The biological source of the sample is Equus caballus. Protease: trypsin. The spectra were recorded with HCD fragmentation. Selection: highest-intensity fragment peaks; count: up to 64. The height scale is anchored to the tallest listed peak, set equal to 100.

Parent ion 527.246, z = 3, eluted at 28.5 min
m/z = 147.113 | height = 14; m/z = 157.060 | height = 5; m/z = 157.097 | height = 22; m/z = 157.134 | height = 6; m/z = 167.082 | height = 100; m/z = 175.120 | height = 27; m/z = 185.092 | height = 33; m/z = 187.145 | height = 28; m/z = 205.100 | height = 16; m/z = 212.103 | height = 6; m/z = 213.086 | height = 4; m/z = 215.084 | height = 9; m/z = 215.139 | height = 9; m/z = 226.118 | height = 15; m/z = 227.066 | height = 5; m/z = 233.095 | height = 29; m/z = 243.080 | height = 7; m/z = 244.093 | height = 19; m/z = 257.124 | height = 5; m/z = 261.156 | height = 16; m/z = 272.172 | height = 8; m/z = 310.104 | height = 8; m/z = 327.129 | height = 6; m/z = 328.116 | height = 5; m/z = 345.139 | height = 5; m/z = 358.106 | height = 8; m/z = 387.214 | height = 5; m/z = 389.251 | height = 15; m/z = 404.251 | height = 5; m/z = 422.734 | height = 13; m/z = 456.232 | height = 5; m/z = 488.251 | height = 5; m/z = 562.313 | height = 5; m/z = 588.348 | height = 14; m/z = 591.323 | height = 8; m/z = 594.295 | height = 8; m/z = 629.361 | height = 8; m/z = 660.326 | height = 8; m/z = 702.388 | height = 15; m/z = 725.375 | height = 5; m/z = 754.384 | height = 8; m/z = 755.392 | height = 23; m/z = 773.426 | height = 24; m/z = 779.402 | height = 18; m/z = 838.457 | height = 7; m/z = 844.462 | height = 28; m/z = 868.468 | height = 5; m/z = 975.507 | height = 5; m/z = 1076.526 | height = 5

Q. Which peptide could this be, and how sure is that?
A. EMDQTMAANAQKNK
Match confidence: very strong, 99%

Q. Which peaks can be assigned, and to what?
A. a2 (233.095), y8 (844.462), y7 (773.426), y2 (261.156), y6 (702.388), y3 (389.251), y1 (147.113), y5 (588.348), y8²⁺ (422.734), b3-H2O (358.106), y11-NH3²⁺ (594.295), y12²⁺ (660.326), b2-H2O (243.080), DQT-H2O internal (327.129), y9 (975.507), y7²⁺ (387.214), AAN internal (257.124), DQT internal (345.139), y9²⁺ (488.251)

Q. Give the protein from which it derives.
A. UMP-CMP kinase (CMPK1, A0A9L0RTE5), residues 107 to 120; number of other genes with the same peptide: 1.

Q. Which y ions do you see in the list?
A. y1, y2, y3, y5, y6, y7, y8, y9 and y12.

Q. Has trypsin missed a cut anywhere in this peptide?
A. Uncut after K12; total 1.

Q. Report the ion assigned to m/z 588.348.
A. The m/z 588.348 peak is y5, meaning the last 5 residues (AQKNK), charge 1+.